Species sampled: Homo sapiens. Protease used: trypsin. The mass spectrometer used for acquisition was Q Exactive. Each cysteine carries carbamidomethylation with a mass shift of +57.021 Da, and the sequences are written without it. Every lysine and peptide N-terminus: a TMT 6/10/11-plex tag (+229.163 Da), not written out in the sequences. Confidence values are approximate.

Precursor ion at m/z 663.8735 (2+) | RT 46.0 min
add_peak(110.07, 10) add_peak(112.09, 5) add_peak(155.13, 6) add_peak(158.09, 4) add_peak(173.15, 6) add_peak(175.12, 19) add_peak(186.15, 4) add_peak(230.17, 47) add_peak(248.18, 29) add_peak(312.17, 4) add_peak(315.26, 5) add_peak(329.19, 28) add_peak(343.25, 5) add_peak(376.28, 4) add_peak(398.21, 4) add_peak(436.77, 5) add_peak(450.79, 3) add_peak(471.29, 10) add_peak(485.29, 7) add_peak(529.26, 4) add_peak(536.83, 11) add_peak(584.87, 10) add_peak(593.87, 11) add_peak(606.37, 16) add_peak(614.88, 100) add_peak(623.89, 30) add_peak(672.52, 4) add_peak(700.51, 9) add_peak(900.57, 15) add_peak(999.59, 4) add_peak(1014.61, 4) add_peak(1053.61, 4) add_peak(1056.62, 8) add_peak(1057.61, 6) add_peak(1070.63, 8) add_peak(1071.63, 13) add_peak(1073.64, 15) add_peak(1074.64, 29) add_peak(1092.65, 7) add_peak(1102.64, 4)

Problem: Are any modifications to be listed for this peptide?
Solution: Yes, report phosphorylation on S4.

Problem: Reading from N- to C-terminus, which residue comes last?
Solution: It is arginine (R).

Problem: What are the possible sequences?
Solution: LKMS(ph)PGR (prob. 99%)

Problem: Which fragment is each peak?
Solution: {"175.12": "y1", "329.19": "y3", "343.25": "b1", "700.51": "b2", "158.09": "y1-NH3", "312.17": "y3-NH3", "398.21": "y4-H3PO4", "529.26": "y5-H3PO4", "900.57": "b4-H3PO4", "450.79": "b4-H3PO4(2+)", "315.26": "a1", "672.52": "a2", "614.88": "prec-H3PO4(2+)", "112.09": "imm R-NH3", "230.17": "whole tag"}

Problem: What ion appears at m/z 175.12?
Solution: Ion y1 is the peak at m/z 175.12: the last residue (R), charge 1+.